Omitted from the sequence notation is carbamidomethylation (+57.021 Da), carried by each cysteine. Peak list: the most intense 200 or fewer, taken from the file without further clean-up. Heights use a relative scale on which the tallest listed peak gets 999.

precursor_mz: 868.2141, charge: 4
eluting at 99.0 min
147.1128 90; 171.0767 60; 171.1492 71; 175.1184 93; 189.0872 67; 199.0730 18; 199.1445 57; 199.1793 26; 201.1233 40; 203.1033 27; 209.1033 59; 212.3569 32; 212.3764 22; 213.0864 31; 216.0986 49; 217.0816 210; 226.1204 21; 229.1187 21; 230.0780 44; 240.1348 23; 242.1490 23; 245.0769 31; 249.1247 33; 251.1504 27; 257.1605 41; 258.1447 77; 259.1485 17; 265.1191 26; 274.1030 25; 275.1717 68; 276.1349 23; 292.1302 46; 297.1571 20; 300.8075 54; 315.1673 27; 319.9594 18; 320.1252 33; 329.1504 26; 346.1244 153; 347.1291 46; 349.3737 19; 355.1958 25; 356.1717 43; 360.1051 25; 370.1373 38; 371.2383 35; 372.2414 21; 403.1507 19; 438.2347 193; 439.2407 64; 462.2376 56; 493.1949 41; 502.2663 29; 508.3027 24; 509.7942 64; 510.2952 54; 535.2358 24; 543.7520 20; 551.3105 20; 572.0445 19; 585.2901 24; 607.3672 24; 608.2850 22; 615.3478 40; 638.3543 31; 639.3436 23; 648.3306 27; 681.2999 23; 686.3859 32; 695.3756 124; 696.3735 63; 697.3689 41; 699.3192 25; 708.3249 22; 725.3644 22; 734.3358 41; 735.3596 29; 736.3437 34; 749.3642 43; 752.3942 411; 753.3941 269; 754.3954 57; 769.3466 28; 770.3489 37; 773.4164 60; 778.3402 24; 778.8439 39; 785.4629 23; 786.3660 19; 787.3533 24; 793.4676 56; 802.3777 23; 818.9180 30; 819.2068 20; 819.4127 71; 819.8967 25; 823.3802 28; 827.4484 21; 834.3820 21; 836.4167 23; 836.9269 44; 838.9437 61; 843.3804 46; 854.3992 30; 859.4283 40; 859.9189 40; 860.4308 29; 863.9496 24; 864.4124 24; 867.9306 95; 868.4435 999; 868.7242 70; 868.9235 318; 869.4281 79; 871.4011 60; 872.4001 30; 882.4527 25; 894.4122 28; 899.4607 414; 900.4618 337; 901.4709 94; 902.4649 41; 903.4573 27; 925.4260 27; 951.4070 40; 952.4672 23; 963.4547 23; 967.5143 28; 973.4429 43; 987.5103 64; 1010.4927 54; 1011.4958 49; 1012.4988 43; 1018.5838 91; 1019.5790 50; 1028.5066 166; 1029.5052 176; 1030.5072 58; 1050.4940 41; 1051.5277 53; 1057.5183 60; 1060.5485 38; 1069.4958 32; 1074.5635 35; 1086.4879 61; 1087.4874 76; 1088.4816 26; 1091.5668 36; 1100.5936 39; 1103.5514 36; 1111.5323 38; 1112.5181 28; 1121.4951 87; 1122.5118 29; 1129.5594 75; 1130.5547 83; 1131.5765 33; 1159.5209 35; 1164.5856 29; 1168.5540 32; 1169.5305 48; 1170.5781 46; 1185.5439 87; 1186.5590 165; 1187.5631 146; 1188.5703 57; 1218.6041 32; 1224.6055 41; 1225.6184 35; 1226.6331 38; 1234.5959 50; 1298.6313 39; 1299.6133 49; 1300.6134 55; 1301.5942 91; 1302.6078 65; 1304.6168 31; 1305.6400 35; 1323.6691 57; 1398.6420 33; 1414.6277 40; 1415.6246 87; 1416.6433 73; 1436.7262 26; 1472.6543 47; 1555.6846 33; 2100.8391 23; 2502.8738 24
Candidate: VVSGSGTHEASVLVTIQQHLSPSHPQSVVHPVR
Conf.: 90%
Mods: none; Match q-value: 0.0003; Protein match: Heparan sulfate proteoglycan 2 (Hspg2, F1LTJ5); Taxon: Rattus norvegicus; Precursor neutral mass: 3468.827 Da
Assigned peaks: 175.1184 [y1]; 371.2383 [y3]; 508.3027 [y4]; 607.3672 [y5]; 793.4676 [y7]; 1018.5838 [y9]; 509.7942 [y9^2+]; 838.9437 [y15^2+]; 199.1445 [b2]; 725.3644 [b8]; 854.3992 [b9]; 925.4260 [b10]; 1111.5323 [b12]; 1224.6055 [b13]; 1323.6691 [b14]; 1226.6331 [b24^2+]; 257.1605 [y2-NH3]; 171.1492 [a2]; 863.9496 [prec-NH3^4+]; 510.2952 [y9^2+ 13C]; 1019.5790 [y9 13C]; 1225.6184 [b13 13C]

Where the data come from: Sample species: Rattus norvegicus. Experimental condition: strain: Sprague-Dawley; material: liver; treatment: disulfiram; dose: 100 mg/kg body weight; medium: standard diet; time: 12 weeks. Proteolysis: trypsin. Acquisition details: instrument Q Exactive, fragmentation HCD.